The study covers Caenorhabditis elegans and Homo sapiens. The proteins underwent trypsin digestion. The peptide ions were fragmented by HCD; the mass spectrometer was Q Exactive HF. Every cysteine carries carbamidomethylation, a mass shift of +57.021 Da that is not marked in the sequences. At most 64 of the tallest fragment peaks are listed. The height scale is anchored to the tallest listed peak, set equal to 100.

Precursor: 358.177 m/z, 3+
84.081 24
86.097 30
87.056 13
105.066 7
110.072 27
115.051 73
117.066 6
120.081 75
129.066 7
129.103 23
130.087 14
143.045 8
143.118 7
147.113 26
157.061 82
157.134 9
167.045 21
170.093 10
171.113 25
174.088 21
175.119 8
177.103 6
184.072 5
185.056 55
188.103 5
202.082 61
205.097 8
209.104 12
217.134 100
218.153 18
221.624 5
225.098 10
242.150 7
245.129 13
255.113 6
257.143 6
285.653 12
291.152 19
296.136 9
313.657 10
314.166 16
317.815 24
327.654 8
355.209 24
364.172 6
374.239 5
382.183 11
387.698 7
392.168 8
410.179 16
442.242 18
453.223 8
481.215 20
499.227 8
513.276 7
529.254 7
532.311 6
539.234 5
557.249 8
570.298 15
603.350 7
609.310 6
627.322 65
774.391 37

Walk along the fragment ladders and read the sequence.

The precursor's neutral mass is 1071.509 Da, given m/z 358.177 and charge 3+.

Start at 19.018 (water plus a proton) and follow the y series from the C-terminus:
y1 147.113: +128.095 = K
y2 218.153: +71.040 = A
y3 355.209: +137.056 = H
y4 442.242: +87.033 = S
y5 513.276: +71.034 = A
y6 570.298: +57.022 = G
y7 627.322: +57.024 = G
y8 774.391: +147.069 = F
How far from the last y ion to MH+? 298.13 = a gap that this step does not resolve

So far the sequence reads [gap 298.13]FGGASHAK, with masses in place of the unread parts.

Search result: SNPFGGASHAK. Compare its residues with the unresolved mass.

Gap 298.13 -> SNP (298.128)
The whole peptide comes to 1071.510 Da, against 1071.509 measured.

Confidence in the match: secure
Interpreted peaks: int(PF-CO) (217.134) | imm F (120.081) | int(GG) (115.051) | y7 (627.322) | b2 (202.082) | b2-NH3 (185.056) | y8 (774.391) | imm H (110.072) | y1 (147.113) | y3 (355.209) | imm K-NH3 (84.081) | y1-H2O (129.103) | a2 (174.088) | y9+++ (291.152) | y4 (442.242) | y2 (218.153) | y7++ (314.166) | y6 (570.298) | y1-NH3 (130.087) | int(PF) (245.129) | imm N (87.056) | y6++ (285.653) | int(HA) (209.104) | int(SH) (225.098) | int(ASH) (296.136) | int(FG) (205.097) | y8++ (387.698) | int(GA) (129.066) | y5 (513.276) | y5++ (257.143) | int(FG-CO) (177.103) | y7-H2O (609.310) | b2-H2O (184.072) | y4++ (221.624)